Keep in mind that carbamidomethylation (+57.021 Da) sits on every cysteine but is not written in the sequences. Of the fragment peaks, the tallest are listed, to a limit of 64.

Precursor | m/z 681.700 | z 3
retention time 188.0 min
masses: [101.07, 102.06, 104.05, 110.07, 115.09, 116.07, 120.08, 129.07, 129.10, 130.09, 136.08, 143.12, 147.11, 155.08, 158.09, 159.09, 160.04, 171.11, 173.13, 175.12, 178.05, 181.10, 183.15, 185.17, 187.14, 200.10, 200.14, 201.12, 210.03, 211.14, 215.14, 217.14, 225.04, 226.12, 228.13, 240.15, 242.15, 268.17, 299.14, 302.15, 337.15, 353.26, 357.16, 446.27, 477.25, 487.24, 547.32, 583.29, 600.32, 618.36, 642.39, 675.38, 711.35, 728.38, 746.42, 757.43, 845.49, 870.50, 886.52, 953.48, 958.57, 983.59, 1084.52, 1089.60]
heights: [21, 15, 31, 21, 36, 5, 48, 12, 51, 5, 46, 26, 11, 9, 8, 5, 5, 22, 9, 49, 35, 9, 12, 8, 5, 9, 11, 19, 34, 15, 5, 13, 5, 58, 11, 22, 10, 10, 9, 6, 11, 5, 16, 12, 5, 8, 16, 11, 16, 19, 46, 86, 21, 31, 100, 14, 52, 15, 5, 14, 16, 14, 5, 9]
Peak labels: 175.12 = y1 +R, 446.27 = y4 +SIA, 547.32 = y5 +T, 618.36 = y6 +A, 675.38 = y7 +G, 746.42 = y8 +A, 845.49 = y9 +V, 958.57 = y10 +L, 1089.60 = y11 +M, 171.11 = b2 +VA, 302.15 = b3 +M, 487.24 = b5 +AN, 600.32 = b6 +I, 728.38 = b7 +Q, 953.48 = b9 +PQ, 1084.52 = b10 +M, 158.09 = y1-NH3, 583.29 = b6-NH3, 711.35 = b7-NH3, 143.12 = a2, 129.07 = int(AG), 173.13 = int(SI-CO), 200.10 = int(AGA), 200.14 = int(NI-CO), 201.12 = int(SI), 226.12 = int(QP), 228.13 = int(NI), 242.15 = int(IQ), 357.16 = int(PQM), 101.07 = Q immonium, 104.05 = M immonium
Proposed sequence: VAMANIQPQMLVAGATSIAR with an M+1 precursor
Confidence in the match: probable
PTMs: none
Theoretical neutral mass: 2041.0813 Da
Share of listed intensity explained: 57%
Bonds covered: 14 of 19
Source protein: Vinculin (VCL, P18206)
Organism: Homo sapiens
Measured neutral mass: 2042.078 Da (M+1 peak)

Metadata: The biological material was derived from Homo sapiens. Experimental condition: material: peripheral blood mononuclear cells; treatment: inflammatory stimulation; extract: cytoplasmic protein fraction; method: Q Exactive, shotgun LC-MS/MS. Cleavage enzyme: trypsin. Fragmented using HCD.